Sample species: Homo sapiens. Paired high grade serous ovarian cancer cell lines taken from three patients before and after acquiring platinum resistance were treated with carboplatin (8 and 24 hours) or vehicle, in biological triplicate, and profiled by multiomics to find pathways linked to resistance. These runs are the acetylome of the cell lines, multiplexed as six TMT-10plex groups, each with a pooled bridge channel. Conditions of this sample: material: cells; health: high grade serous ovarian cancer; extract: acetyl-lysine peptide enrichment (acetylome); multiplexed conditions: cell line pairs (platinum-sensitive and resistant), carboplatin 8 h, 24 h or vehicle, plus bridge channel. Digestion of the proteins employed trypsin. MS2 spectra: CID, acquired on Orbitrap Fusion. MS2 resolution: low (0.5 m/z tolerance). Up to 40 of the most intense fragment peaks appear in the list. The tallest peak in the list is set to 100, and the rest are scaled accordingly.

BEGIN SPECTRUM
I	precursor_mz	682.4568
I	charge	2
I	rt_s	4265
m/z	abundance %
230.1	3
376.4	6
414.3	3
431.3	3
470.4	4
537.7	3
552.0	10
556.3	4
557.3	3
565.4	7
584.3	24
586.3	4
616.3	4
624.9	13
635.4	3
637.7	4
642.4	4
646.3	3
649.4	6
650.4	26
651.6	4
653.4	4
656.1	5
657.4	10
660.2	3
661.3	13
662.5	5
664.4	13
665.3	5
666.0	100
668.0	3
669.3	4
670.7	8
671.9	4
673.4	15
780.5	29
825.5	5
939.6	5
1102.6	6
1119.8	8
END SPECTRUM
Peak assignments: 376.4 = y1 +K[+229.1629]; 586.3 = y3 +PI; 780.5 = y5 +PP; 414.3 = b2 +[+229.1629]-AL; 584.3 = b3 +K[+42.0106]; 664.4 = b4-NH3; 556.3 = a3; 653.4 = a4; 673.4 = p-H2O++; 665.3 = b4-NH3 iso1
Candidate sequences:
1. [+229.1629]-ALK[+42.0106]PPPIK[+229.1629] - 90%
Elemental formula: C60[13C]8H116N12[15N]2O14
Monoisotopic mass: 1362.9005 Da
Share of listed intensity explained: 28%
Cleavages seen: 4 of 7
Protein's organism: Homo sapiens
Measured neutral mass: 1362.899 Da
Residues the ladder does not order: A1-L2, P6-I7